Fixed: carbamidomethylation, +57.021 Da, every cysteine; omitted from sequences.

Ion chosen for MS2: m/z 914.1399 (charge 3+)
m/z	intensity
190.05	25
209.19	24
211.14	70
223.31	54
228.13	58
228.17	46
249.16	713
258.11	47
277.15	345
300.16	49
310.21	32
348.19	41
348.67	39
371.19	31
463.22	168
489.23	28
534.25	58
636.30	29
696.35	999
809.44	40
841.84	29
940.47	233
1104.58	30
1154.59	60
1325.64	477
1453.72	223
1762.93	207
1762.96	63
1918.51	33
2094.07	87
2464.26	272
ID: YLADALETTPIVKGDNVMIPYFGGR, 0.99
Molecular formula: C125H194N30O37S
Monoisotopic mass: 2739.3942 Da
Cleavages seen: 12 of 24
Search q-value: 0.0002
Neutral mass: 2739.398 Da
Residues the ladder does not order: Y1-L2, E7-T9, P10-V12, G14-V17, Y21-R25
Ions assigned:
300.16 y(5)^2
696.35 y(6)
348.67 y(6)^2
809.44 y(7)
940.47 y(8)
1325.64 y(12)
1453.72 y(13)
1762.93 y(16)
2094.07 y(19)
2464.26 y(23)
277.15 b(2)
348.19 b(3)
463.22 b(4)
534.25 b(5)
249.16 a(2)
211.14 int(PI)
228.17 int(VK)
258.11 int(ADA)
310.21 int(PIV)
371.19 int(LADA)

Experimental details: The sample was prepared from Nitrososphaera viennensis EN76. Digest: trypsin. For these measurements the instrument was Q Exactive Plus. Fragment m/z values are singly charged equivalents where a charge could be assigned, and as recorded otherwise.